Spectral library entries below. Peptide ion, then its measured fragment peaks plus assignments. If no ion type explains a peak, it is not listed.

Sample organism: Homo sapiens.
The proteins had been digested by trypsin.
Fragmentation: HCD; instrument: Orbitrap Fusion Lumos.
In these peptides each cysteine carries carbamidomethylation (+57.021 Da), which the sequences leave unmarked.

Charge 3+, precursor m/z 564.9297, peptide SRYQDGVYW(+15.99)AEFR
BEGIN PEAKS
522.267; 100 = y4
724.341; 78 = y5
806.379; 71 = b7
887.404; 62 = y6
969.442; 51 = b8
707.311; 51 = b6
778.384; 25 = a7
322.187; 25 = y2
451.230; 21 = y3
353.669; 17 = y5-H2O(2+)
650.289; 16 = b5
362.675; 13 = y5(2+)
175.119; 11 = y1
941.447; 10 = a8
444.206; 10 = y6(2+)
366.145; 10 = int YW(+15.99)
535.261; 8 = b4
338.150; 7 = int YW(+15.99)-CO
788.370; 4 = b7-H2O
679.316; 4 = a6
END PEAKS
Confidence: 90%